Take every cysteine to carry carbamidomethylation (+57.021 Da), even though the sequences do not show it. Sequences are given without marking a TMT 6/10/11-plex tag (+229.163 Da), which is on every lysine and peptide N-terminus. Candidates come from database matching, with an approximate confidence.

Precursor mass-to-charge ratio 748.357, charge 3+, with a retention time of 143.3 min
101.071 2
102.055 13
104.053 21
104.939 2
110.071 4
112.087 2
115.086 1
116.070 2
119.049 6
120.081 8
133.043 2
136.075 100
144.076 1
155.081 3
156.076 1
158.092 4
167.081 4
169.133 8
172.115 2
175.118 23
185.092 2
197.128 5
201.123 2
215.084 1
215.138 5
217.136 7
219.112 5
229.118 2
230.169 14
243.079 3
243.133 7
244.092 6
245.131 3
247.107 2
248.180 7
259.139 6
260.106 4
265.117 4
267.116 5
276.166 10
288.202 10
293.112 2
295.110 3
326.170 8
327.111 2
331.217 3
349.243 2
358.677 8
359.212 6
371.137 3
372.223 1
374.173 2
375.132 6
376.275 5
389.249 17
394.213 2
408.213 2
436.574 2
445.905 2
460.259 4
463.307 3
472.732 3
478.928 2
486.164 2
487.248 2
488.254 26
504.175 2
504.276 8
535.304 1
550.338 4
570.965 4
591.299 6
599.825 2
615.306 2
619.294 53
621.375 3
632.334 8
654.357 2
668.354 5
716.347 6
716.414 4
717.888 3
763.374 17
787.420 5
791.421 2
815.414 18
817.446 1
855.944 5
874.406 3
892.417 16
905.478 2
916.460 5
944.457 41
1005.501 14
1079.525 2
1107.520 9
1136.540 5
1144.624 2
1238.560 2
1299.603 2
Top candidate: EEMPVEYMLEMQDITR (very high, 99%)
Formula: C93[13C]4H156N21[15N]O32S3
Monoisotopic mass: 2242.0523 Da
Share of listed intensity explained: 80%
Backbone bonds with an ion: 15 of 15
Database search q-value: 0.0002
Protein match: Beta-hexosaminidase subunit alpha (Hexa, P29416)
Residues: 393-408
Observed mass: 2242.049 Da
Fragment assignments:
136.075 imm Y
619.294 b3+
944.457 b6+
488.254 b2+
175.118 y1+
104.053 imm M
815.414 b5+
389.249 y3+
763.374 y6+
892.417 y7+
230.169 cleaved tag
1005.501 y8+
102.055 imm E
276.166 y2+
1107.520 b7+
632.334 y5+
169.133 internal PV-CO
504.276 y4+
326.170 internal PVE
217.136 internal ML-CO
243.133 internal LE
259.139 y2-NH3+
716.347 b4+
375.132 internal MQD
244.092 internal QD
591.299 a3+
359.212 b1+
787.420 a5+
197.128 internal PV
916.460 a6+
267.116 internal YM-CO
215.138 internal IT
1136.540 y9+
158.092 y1-NH3+
265.117 internal EY-CO
460.259 a2+
260.106 internal MQ
874.406 y7-H2O+
295.110 internal YM
245.131 internal ML
331.217 a1+
374.173 internal MLE
293.112 internal EY
615.306 y5-NH3+
101.071 imm Q
1079.525 a7+
1299.603 y10+
487.248 y4-NH3+
229.118 internal VE
1238.560 b8+
112.087 imm R-NH3
201.123 internal VE-CO
504.175 internal EMQD
372.223 y3-NH3+

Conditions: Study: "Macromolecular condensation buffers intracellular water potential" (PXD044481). The sample comes from Mus musculus. Sample conditions: material: primary lung fibroblasts; tmt channels: control, hypoosmotic, hyperosmotic, low temperature, high temperature (duplicates) mixed in one run. The protease used was trypsin. The peptide ions were fragmented by HCD; the mass spectrometer was Q Exactive.